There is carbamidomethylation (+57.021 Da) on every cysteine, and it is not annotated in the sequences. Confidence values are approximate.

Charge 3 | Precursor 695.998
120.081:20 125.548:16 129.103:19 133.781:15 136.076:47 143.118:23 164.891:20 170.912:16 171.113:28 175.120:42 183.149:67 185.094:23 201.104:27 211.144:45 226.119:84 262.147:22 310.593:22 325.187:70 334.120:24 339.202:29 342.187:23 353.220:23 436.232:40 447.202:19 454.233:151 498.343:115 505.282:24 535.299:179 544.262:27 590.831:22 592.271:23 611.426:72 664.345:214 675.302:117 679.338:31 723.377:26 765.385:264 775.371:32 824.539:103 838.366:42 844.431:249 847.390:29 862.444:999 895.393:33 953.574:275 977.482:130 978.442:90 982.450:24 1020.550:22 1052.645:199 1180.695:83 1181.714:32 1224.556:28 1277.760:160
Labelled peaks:
  175.120 y1 +R
  436.232 y3 +NF
  535.299 y4 +V
  664.345 y5 +E
  765.385 y6 +T
  862.444 y7 +P
  977.482 y8 +D
  544.262 b4
  675.302 b5 +M
  838.366 b6 +Y
  895.393 b7 +G
  1224.556 b10 +TLD
  844.431 y7-H2O
  183.149 PI-CO internal
  211.144 PI internal
  120.081 immonium F
  136.076 immonium Y
Match: M(+15.99)PIWMYGTLDPTEVNFR [0.50] / MPIWM(+15.99)YGTLDPTEVNFR [0.50]
Protein: Protein yellow (LOC113498622, A0A7E5W1J7) | Position in protein: 372-388 | Taxon: Trichoplusia ni | Precursor neutral mass: 2084.972 Da

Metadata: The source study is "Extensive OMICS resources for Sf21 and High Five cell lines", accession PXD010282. The study covers Spodoptera frugiperda and Trichoplusia ni. Conditions of this sample: strain: High Five; material: cells; extract: tryptic peptides, high pH reversed-phase prefractionated; method: MaxQuant Andromeda peak list, HCD FTMS. The proteins were cleaved with trypsin. The peak lists were processed by MaxQuant, which moves fragments of known charge to their 1+ m/z.